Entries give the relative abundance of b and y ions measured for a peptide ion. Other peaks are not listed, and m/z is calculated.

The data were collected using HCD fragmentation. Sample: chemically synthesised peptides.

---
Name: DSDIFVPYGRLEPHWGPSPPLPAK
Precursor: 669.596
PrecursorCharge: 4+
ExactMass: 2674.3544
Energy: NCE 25
mz_values: [147.113, 203.066, 218.150, 315.203, 318.093, 403.742, 431.177, 525.293, 578.246, 622.392, 632.322, 634.672, 642.348, 667.023, 677.314, 700.046, 745.370, 749.069, 763.412, 786.763, 825.106, 854.116, 863.499, 951.505, 1000.031, 1049.565, 1049.578, 1123.099, 1869.892]
intensity_values: [27, 135, 5, 90, 539, 18, 163, 31, 53, 28, 12, 9, 212, 721, 36, 399, 8, 1000, 10, 192, 245, 9, 77, 18, 206, 47, 47, 7, 5]
annotation: ["y1", "b2", "y2", "y3", "b3", "y8++", "b4", "y10++", "b5", "y6", "b11++", "y17+++", "y12++", "y18+++", "b6", "y19+++", "b13++", "y20+++", "y14++", "y21+++", "y22+++", "y23+++", "y9", "y17++", "y18++", "y19++", "y10", "y20++", "b16"]

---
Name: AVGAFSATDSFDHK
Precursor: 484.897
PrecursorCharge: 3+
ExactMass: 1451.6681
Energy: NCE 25
mz_values: [142.589, 147.113, 171.113, 200.103, 228.134, 273.637, 284.172, 299.171, 317.153, 374.667, 399.199, 425.190, 446.240, 460.709, 504.225, 533.272, 546.267, 577.759, 613.278, 633.299, 641.789, 691.323, 748.326, 820.384, 849.374, 920.411, 1007.443, 1154.511]
intensity_values: [1, 28, 356, 3, 70, 1, 95, 18, 12, 11, 25, 29, 6, 40, 153, 4, 22, 316, 63, 147, 1000, 38, 88, 1, 174, 113, 140, 20]
annotation: ["y2++", "y1", "b2", "y3++", "b3", "y4++", "y2", "b4", "y5++", "y6++", "y3", "y7++", "b5", "y8++", "y9++", "b6", "y4", "y10++", "y11++", "y5", "y12++", "y13++", "y6", "b9", "y7", "y8", "y9", "y10"]

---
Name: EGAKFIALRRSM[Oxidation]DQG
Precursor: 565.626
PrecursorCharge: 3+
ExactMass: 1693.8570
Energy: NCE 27
mz_values: [187.071, 204.098, 258.108, 319.125, 386.203, 489.743, 525.261, 533.272, 571.843, 581.803, 646.356, 655.338, 688.877, 719.385, 746.390, 754.904, 783.414]
intensity_values: [309, 291, 46, 18, 14, 26, 130, 85, 23, 340, 25, 1000, 19, 351, 358, 143, 109]
annotation: ["b2", "y2", "b3", "y3", "b4", "y8++", "y9++", "b5", "b10++", "y10++", "b6", "y11++", "b12++", "y12++", "b13++", "y13++", "y14++"]

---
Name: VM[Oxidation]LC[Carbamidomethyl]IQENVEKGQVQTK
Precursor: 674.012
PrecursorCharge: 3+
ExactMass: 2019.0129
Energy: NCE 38
mz_values: [147.113, 247.111, 248.160, 360.195, 376.219, 394.735, 475.287, 508.790, 520.226, 603.346, 630.333, 660.367, 694.362, 750.904, 788.462, 830.920, 887.462, 917.505, 1016.573, 1130.616, 1259.659, 1387.718]
intensity_values: [541, 1000, 521, 272, 218, 62, 316, 41, 54, 62, 63, 779, 89, 87, 418, 64, 68, 406, 162, 222, 196, 140]
annotation: ["y1", "b2", "y2", "b3", "y3", "y7++", "y4", "y9++", "b4", "y5", "y11++", "y6", "y12++", "y13++", "y7", "y14++", "y15++", "y8", "y9", "y10", "y11", "y12"]

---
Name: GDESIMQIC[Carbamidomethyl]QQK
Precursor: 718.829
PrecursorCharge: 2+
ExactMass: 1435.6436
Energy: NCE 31
mz_values: [147.113, 173.056, 275.171, 302.098, 389.130, 403.230, 468.225, 502.214, 563.261, 633.255, 676.345, 761.313, 804.403, 874.398, 935.444, 1048.528, 1135.560, 1264.602]
intensity_values: [69, 231, 75, 105, 182, 82, 29, 62, 555, 28, 370, 21, 362, 18, 1000, 161, 127, 13]
annotation: ["y1", "b2", "y2", "b3", "b4", "y3", "y7++", "b5", "y4", "b6", "y5", "b7", "y6", "b8", "y7", "y8", "y9", "y10"]

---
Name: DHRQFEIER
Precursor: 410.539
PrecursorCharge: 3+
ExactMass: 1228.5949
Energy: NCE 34
mz_values: [127.050, 175.119, 205.101, 209.126, 253.093, 269.130, 304.162, 342.664, 347.182, 407.186, 409.194, 411.211, 417.246, 463.728, 489.262, 537.253, 546.288, 557.791, 684.321, 693.357, 813.364, 821.415, 926.448]
intensity_values: [5, 819, 125, 30, 429, 429, 493, 136, 11, 248, 192, 67, 1000, 24, 988, 143, 574, 142, 41, 187, 64, 77, 7]
annotation: ["b2++", "y1", "b3++", "y3++", "b2", "b4++", "y2", "b5++", "y5++", "b6++", "b3", "y6++", "y3", "b7++", "y7++", "b4", "y4", "y8++", "b5", "y5", "b6", "y6", "b7"]

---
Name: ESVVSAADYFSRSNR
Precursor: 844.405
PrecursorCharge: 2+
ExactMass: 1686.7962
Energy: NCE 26
mz_values: [175.119, 217.082, 316.150, 376.194, 415.219, 465.233, 522.747, 573.288, 593.784, 637.300, 686.834, 736.368, 759.352, 779.884, 929.459, 1044.486, 1513.692]
intensity_values: [248, 40, 177, 46, 105, 1000, 33, 35, 34, 110, 80, 40, 318, 558, 721, 32, 100]
annotation: ["y1", "b2", "b3", "y3", "b4", "y7++", "y8++", "b6", "y10++", "y11++", "y12++", "y13++", "b8", "y14++", "y7", "y8", "b14"]

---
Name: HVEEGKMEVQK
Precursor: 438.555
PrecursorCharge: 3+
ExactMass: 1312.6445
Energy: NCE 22
mz_values: [147.113, 237.135, 275.171, 317.665, 340.672, 366.177, 374.240, 381.713, 406.192, 410.223, 470.713, 474.745, 495.220, 503.282, 520.247, 539.266, 552.241, 584.277, 588.800, 634.323, 680.336]
intensity_values: [240, 251, 46, 159, 83, 99, 97, 65, 88, 1000, 162, 125, 488, 204, 248, 333, 171, 242, 345, 417, 131]
annotation: ["y1", "b2", "y2", "y5++", "b6++", "b3", "y3", "y6++", "b7++", "y7++", "b8++", "y8++", "b4", "y4", "b9++", "y9++", "b5", "b10++", "y10++", "y5", "b6"]